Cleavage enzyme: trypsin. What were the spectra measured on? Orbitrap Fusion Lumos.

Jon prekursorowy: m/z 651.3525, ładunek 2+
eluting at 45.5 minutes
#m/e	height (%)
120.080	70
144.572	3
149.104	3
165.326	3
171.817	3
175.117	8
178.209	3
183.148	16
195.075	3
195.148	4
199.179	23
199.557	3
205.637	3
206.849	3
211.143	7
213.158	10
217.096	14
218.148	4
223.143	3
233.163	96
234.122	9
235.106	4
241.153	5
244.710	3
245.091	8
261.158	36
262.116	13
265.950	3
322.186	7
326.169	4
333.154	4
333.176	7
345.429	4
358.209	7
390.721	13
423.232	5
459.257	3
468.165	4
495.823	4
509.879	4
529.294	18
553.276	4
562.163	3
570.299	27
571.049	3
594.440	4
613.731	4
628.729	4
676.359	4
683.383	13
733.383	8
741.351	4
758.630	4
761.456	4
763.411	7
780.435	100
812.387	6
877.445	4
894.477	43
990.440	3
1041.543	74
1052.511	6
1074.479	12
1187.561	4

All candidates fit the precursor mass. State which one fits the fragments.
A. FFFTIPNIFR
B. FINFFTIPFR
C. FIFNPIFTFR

C: FIFNPIFTFR. How many b and y ions does each candidate match? 2 for A, 6 for B and 10 for C.

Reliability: 99%
Peak labels: 120.080 immonium F, 175.117 y_1, 183.148 internal PI-28, 211.143 internal PI, 233.163 a_2, 234.122 internal FN-28, 261.158 b_2, 262.116 internal FN, 322.186 y_2, 358.209 internal PIF, 390.721 y_6^2, 423.232 y_3, 459.257 internal PIFT, 553.276 y_4-17, 570.299 y_4, 683.383 y_5, 763.411 y_6-17, 780.435 y_6, 877.445 y_7-17, 894.477 y_7, 1041.543 y_8
Probably mixed in: LLDFANFFDAK [z=2] - 218.148 y_2, 333.176 y_3, 741.351 y_6, 812.387 y_7, 1074.479 y_9, 1187.561 y_10